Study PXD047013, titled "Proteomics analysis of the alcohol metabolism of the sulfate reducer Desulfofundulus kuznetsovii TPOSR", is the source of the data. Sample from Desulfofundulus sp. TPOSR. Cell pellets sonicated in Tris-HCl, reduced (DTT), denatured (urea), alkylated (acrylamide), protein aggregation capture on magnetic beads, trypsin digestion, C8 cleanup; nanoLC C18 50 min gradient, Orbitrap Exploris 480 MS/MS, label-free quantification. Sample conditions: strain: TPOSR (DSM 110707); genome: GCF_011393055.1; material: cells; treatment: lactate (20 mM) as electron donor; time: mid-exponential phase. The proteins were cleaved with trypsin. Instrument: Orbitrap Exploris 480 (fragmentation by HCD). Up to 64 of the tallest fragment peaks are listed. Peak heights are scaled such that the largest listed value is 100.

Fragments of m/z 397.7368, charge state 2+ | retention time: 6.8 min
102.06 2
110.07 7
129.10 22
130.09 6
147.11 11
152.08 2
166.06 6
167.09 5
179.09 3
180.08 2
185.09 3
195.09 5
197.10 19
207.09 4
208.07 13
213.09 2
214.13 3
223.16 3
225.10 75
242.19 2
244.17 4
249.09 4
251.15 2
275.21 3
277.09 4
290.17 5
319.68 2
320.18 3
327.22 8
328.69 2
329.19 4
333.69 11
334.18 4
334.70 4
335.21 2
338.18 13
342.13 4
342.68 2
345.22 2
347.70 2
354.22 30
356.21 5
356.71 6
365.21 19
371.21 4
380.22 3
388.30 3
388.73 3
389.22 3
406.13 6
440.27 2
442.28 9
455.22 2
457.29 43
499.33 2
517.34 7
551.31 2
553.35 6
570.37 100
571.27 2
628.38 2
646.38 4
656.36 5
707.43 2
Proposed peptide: SHLGRPK, probability 98%
PTMs: none | Chemical formula: C34H59N13O9 | Cleavages seen: 5 of 6 | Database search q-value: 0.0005 | Precursor neutral mass: 793.459 Da | Cleavage: one end was not made by the enzyme | Stretches of unproven order: G4-R5
Peak labels: y1 +K at 147.11, y2 +P at 244.17, y4 +GR at 457.29, y5 +L at 570.37, y6 +H at 707.43, y6²⁺ at 354.22, b2 +SH at 225.10, b3 +L at 338.18, b5 +GR at 551.31, y1-H2O at 129.10, y1-NH3 at 130.09, y5-NH3 at 553.35, b2-H2O at 207.09, a2 at 197.10, p-H2O²⁺ at 388.73, p-NH3²⁺ at 389.22, int. GR at 214.13, int. HL-CO at 223.16, int. HL at 251.15, int. LGR at 327.22, immonium H at 110.07